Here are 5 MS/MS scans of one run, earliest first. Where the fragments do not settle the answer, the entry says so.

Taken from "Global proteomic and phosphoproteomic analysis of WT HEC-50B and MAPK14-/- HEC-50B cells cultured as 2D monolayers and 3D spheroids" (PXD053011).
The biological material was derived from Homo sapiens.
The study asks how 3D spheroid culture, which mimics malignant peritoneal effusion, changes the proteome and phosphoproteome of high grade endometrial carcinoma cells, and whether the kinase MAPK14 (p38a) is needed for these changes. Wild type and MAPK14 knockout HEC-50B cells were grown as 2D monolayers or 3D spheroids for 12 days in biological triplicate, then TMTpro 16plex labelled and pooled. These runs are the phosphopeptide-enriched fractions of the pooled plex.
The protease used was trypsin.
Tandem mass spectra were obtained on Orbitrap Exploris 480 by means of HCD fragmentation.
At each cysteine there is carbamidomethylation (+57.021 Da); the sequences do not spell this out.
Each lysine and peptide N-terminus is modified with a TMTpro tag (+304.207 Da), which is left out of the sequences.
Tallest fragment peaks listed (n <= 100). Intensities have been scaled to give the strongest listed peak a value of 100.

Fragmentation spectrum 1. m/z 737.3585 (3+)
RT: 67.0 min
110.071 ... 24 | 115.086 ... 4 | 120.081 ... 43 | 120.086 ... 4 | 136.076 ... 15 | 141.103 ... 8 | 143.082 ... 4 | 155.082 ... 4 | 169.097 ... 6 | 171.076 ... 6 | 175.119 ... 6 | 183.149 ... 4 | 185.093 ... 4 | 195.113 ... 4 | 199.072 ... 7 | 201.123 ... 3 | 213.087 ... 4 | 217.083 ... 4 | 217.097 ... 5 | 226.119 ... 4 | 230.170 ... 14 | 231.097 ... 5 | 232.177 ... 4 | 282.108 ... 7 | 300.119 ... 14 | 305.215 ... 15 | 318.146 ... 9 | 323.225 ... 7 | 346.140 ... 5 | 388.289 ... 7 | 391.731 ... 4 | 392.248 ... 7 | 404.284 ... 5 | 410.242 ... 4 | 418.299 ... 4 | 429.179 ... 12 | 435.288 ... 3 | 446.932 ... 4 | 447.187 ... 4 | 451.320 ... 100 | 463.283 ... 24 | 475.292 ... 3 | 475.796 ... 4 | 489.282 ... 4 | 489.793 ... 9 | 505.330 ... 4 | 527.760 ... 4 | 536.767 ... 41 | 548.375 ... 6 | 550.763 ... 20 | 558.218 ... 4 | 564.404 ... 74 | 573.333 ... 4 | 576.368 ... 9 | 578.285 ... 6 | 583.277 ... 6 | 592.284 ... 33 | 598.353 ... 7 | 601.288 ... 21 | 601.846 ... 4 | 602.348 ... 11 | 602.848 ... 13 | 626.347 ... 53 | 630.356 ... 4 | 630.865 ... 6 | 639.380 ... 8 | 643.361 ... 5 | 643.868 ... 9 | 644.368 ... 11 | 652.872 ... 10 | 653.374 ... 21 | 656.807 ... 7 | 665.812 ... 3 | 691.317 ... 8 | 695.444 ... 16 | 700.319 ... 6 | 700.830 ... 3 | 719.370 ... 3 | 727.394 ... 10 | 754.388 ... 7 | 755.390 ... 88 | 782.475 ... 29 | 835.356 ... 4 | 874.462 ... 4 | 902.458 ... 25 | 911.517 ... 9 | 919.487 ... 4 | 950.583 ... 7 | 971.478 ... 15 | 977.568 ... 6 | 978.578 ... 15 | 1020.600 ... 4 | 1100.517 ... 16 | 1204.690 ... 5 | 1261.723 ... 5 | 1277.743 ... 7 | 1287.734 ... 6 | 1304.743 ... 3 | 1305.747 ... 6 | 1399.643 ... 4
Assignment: SAYEFS[Phospho]ETESMLK
Estimated confidence: 0.98
Also possible: n/a
Chemical formula: C82[13C]14H151N16[15N]4O34PS; Precursor error: +1.2 ppm; Neutral mass: 2209.054 Da
Fragment assignments:
Imm-F: 120.081
Imm-Y: 136.076
int(ES-H2O): 199.072
int(ET-H2O): 213.087
int(ES): 217.083
int(ET): 231.097
tag ion: 305.215
b1: 392.248
a2: 435.288
y1: 451.320
b2: 463.283
y2: 564.404
a3: 598.353
b3: 626.347
y3: 695.444
a4: 727.394
b4: 755.390
y4: 782.475
a5: 874.462
b5: 902.458
y5: 911.517
b6-H3PO4: 971.478
b7-H3PO4: 1100.517

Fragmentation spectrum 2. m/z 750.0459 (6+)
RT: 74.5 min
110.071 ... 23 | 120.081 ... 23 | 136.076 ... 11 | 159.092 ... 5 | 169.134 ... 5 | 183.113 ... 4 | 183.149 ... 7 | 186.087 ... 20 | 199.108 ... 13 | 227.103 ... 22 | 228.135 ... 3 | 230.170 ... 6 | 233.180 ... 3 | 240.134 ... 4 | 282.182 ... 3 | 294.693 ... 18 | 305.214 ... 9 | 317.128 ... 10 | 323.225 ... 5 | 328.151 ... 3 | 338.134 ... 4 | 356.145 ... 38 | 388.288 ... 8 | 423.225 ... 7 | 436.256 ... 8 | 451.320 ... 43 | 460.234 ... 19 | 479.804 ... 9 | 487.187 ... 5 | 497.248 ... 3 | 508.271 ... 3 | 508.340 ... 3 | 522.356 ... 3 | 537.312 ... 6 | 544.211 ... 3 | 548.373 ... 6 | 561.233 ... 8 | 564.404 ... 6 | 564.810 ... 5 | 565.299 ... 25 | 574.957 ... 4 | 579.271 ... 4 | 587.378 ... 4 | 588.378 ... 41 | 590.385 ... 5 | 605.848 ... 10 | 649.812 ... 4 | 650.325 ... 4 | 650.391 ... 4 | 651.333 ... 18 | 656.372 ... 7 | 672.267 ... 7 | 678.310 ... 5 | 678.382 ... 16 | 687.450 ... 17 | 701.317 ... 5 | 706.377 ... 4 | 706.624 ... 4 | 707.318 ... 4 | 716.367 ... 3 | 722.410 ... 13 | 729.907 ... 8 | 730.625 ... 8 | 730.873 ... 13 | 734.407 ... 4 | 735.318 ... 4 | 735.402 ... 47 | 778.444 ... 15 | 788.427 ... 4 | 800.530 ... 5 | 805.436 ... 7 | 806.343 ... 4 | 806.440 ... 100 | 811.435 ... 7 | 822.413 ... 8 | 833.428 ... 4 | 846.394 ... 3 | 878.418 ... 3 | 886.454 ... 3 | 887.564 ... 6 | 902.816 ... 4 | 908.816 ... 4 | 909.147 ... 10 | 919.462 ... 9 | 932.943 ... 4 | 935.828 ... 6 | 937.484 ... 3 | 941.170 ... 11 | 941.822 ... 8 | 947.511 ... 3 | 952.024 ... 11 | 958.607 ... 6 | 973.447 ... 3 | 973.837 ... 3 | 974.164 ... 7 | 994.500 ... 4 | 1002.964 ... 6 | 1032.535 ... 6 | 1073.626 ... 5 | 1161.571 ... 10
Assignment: MELGAPEEMGQVPPLDSRPSS[Phospho]PALYFTHDASLVHK
Estimated confidence: 0.70
Also possible: MELGAPEEMGQVPPLDS[Phospho]RPSSPALYFTHDASLVHK, probability 0.15; MELGAPEEMGQVPPLDSRPS[Phospho]SPALYFTHDASLVHK, probability 0.10
The fragments leave the site open.
Neutral mass: 4494.232 Da
Fragment assignments (first sequence):
Imm-H: 110.071
Imm-F: 120.081
Imm-Y: 136.076
int(GQ): 186.087
int(PE-CO): 199.108
int(PE): 227.103
int(QV): 228.135
int(PAL): 282.182
y2 2+: 294.693
tag ion: 305.214
int(MGQ): 317.128
int(PEE-H2O): 338.134
int(PEE): 356.145
int(PPLD): 423.225
b1: 436.256
y1: 451.320
y6 2+: 479.804
int(PEEM): 487.187
y7 2+: 537.312
int(PEEMG): 544.211
b2: 565.299
y2: 588.378
y8 2+: 605.848
a3: 650.391
y9 2+: 656.372
int(PEEMGQ): 672.267
b3: 678.382
y3: 687.450
y10 2+: 729.907
b4: 735.402
a5: 778.444
b5-H2O: 788.427
y4: 800.530
b5: 806.440
y11 2+: 811.435
y5: 887.564
y14 2+: 952.024
y6: 958.607
y23 3+: 973.837
y23 3+ M+1: 974.164
b7: 1032.535
y7: 1073.626
b8: 1161.571

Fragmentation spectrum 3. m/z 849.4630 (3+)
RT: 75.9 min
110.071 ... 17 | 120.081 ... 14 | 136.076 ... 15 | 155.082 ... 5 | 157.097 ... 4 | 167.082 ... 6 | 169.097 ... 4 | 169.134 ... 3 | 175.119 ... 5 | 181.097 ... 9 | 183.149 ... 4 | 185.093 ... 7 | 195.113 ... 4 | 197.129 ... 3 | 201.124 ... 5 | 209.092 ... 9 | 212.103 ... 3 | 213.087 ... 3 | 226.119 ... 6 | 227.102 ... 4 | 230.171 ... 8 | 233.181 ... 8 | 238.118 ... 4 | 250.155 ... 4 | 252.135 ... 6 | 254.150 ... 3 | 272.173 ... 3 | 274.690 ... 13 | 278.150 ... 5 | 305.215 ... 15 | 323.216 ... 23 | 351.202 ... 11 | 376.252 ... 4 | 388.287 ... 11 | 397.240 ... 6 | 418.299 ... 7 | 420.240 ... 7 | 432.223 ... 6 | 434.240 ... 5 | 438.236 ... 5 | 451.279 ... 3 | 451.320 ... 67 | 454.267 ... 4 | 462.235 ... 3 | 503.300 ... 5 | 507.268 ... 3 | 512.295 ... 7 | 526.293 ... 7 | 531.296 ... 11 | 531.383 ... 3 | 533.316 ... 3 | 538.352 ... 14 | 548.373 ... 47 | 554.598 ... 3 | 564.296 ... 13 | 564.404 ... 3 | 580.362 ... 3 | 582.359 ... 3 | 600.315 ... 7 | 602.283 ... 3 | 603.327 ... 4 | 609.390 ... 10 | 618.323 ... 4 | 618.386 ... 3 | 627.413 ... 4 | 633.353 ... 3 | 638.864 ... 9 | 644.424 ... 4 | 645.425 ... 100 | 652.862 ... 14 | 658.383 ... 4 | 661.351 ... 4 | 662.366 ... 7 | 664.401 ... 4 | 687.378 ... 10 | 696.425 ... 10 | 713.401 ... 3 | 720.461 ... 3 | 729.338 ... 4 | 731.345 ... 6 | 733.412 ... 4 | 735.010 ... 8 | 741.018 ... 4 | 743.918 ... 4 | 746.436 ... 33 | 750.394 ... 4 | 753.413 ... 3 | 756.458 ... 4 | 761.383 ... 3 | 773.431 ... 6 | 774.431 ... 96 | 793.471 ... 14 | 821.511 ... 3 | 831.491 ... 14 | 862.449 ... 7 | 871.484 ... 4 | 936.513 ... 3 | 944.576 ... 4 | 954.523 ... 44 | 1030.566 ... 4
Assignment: DSGPLPT[Phospho]PPGVSLLGEPPK
Estimated confidence: 0.99
Also possible: n/a
Chemical formula: C100[13C]14H187N22[15N]4O36P; Precursor error: -0.7 ppm; Neutral mass: 2545.367 Da
Fragment assignments:
int(GP): 155.082
int(GV): 157.097
int(PP): 195.113
int(SL): 201.124
int(EP-H2O): 209.092
int(EP): 227.102
int(PPG): 252.135
int(PGV): 254.150
y2 2+: 274.690
tag ion: 305.215
y3 2+: 323.216
int(PPGV): 351.202
b1: 420.240
int(PPGVS): 438.236
y1: 451.320
int(PGVSL): 454.267
b2: 507.268
y2: 548.373
b3: 564.296
y3-H2O: 627.413
a4: 633.353
y3: 645.425
b4: 661.351
a5: 746.436
y4-H2O: 756.458
b5: 774.431
y5: 831.491
b6: 871.484
y6: 944.576
b7-H3PO4: 954.523

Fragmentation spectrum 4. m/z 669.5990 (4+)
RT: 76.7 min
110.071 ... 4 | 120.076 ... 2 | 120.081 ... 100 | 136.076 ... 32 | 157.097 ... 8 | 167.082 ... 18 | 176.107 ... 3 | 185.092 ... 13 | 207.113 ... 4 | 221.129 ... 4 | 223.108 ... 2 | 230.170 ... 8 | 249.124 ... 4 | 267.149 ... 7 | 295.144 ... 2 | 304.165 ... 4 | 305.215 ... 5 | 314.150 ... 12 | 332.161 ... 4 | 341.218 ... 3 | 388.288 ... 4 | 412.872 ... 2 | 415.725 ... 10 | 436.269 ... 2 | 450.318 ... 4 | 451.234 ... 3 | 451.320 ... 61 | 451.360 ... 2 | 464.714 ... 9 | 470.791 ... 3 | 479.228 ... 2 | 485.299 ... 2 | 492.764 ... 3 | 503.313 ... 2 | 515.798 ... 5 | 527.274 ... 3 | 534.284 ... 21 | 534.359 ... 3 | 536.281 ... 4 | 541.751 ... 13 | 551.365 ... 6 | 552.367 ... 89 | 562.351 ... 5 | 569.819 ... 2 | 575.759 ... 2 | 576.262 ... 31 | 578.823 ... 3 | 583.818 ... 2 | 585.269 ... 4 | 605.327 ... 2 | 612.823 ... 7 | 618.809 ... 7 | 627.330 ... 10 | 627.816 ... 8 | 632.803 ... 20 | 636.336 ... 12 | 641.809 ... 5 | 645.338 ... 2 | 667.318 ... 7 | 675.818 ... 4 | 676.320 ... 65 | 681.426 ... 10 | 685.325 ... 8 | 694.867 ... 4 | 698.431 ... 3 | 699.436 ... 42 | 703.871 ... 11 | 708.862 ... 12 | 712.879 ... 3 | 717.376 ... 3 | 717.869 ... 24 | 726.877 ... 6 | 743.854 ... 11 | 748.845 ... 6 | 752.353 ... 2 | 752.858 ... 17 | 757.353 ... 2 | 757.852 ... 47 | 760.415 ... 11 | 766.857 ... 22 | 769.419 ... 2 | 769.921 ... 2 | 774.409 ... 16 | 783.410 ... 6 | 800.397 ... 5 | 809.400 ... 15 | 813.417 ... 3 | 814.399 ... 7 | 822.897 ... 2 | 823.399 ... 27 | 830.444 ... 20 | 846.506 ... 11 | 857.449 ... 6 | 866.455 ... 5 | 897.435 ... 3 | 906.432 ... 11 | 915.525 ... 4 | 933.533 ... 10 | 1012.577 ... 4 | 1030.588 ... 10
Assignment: NDARS[Phospho]PGSISYLPSFFTK
Estimated confidence: 0.99
Also possible: n/a
Chemical formula: C106[13C]14H186N25[15N]4O37P; Precursor error: +0.6 ppm; Neutral mass: 2674.367 Da
Fragment assignments:
Imm-F: 120.081
Imm-Y: 136.076
int(PS-CO): 157.097
int(PS-H2O): 167.082
int(PS): 185.092
int(FT-CO): 221.129
int(FT): 249.124
int(FF-CO): 267.149
int(FF): 295.144
tag ion: 305.215
int(PSF-H2O): 314.150
int(PSF): 332.161
y3-H2O 2+: 341.218
b5-H3PO4 2+: 415.725
y1: 451.320
b5 2+: 464.714
int(PSFF): 479.228
b7-H3PO4 2+: 492.764
y6 2+: 515.798
b2: 534.284
y2-H2O: 534.359
b8-H3PO4 2+: 536.281
b7 2+: 541.751
y2: 552.367
b8-H2O 2+: 576.262
b8 2+: 585.269
b3: 605.327
b9-H2O 2+: 632.803
b10-H3PO4 2+: 636.336
b9 2+: 641.809
b10-H2O 2+: 676.320
y3-H2O: 681.426
b10 2+: 685.325
y3: 699.436
b11-H3PO4 2+: 717.869
b11-H2O 2+: 757.852
b11 2+: 766.857
b12-H3PO4 2+: 774.409
b12-H2O 2+: 814.399
b12 2+: 823.399
b5-H3PO4: 830.444
y4: 846.506
b14-H3PO4 2+: 866.455
b14-H2O 2+: 906.432
y5-H2O: 915.525
y5: 933.533
y6-H2O: 1012.577
y6: 1030.588

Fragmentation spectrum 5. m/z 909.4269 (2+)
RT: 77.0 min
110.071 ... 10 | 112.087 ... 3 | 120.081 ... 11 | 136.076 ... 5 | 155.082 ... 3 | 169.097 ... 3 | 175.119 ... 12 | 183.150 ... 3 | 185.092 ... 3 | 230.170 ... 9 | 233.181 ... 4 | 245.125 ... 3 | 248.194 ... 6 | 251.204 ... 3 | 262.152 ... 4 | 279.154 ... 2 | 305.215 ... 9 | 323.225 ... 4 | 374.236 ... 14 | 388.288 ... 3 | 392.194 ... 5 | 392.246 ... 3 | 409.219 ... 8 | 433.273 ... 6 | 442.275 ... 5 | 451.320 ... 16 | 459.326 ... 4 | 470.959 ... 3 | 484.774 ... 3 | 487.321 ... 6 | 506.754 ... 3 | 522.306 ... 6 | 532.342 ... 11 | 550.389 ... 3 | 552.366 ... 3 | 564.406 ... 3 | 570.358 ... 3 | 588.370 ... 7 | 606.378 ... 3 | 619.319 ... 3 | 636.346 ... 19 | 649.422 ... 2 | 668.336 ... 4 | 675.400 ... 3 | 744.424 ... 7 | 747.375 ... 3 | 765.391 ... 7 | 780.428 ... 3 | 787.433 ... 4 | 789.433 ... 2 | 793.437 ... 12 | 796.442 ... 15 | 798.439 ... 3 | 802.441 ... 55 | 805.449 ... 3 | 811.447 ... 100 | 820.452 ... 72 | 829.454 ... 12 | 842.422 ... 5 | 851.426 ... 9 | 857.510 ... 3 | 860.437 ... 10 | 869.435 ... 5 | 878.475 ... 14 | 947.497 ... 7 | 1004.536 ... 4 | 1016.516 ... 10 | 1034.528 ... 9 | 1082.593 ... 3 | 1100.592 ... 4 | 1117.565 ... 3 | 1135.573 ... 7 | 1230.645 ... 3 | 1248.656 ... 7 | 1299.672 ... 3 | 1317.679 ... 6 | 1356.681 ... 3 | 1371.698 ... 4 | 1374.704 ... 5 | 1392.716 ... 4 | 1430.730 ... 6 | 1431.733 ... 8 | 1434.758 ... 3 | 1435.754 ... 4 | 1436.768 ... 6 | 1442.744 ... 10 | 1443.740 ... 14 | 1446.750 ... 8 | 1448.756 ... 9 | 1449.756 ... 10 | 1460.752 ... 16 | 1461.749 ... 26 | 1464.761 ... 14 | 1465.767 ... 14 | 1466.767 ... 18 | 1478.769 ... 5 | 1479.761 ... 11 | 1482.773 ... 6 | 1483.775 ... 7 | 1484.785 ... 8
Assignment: S[Phospho]LTSS[Phospho]LENIFSR
Estimated confidence: 0.98
Also possible: n/a
Chemical formula: C66[13C]7H123N17[15N]2O30P2; Precursor error: +3.2 ppm; Neutral mass: 1816.839 Da
Fragment assignments:
Imm-R-NH3: 112.087
Imm-F: 120.081
y1: 175.119
y2-NH3: 245.125
y2: 262.152
tag ion: 305.215
y3-NH3: 392.194
y3: 409.219
b2-H3PO4: 487.321
y4: 522.306
b3-H3PO4: 588.370
y5-NH3: 619.319
y5: 636.346
b3-H2O: 668.336
b4-H3PO4: 675.400
y6-H2O: 747.375
y6: 765.391
parent-H3PO4 2+: 860.437
y7: 878.475
y8-H3PO4: 947.497
y9-H3PO4: 1034.528
y10-H3PO4: 1135.573
y11-H3PO4: 1248.656